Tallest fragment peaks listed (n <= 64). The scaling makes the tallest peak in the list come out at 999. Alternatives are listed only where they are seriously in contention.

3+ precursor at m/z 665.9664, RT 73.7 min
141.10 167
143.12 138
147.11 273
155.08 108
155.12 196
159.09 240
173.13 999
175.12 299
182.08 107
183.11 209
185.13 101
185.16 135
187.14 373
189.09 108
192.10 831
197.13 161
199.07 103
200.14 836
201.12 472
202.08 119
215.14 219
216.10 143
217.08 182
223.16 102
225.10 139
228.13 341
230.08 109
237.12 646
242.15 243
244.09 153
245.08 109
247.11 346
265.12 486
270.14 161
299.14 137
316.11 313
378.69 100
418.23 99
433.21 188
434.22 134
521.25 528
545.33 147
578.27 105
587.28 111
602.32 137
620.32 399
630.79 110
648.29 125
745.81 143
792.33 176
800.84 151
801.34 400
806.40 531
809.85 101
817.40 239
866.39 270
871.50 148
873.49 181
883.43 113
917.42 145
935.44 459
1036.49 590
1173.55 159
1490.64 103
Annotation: 159.09 imm(W); 175.12 y1; 187.14 int TI-CO; 197.13 int TI-H2O; 215.14 int TI; 216.10 int QD-CO; 225.10 int SH; 237.12 a2; 242.15 int IQ; 244.09 int QD; 247.11 b2-H2O; 265.12 b2; 434.22 y3; 521.25 y4; 578.27 y9-H2O++; 587.28 y9++; 620.32 y5; 630.79 y10++; 745.81 y12++; 800.84 y13-H2O++; 801.34 y13-NH3++; 806.40 y6; 809.85 y13++; 866.39 y14++; 935.44 y7; 1036.49 y8; 1173.55 y9; 1490.64 y12
Candidate peptides:
* YTIQDDSHTEWVSC[Carbamidomethyl]VR (prob. 99%)
Modifications: carbamidomethylation on C14; Theoretical neutral mass: 1994.8792 Da; Precursor mass error: -0.9 ppm; Intensity explained: 49%; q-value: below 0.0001; Species: Danio rerio; Precursor neutral mass: 1994.877 Da; Stretches of unproven order: Y1-T2, C14-V15

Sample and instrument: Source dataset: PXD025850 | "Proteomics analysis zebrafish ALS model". Derived from Danio rerio. Conditions of this sample: material: whole larvae; time: 6 days post fertilization. Digestion was done with trypsin. The measurements were made on Q Exactive.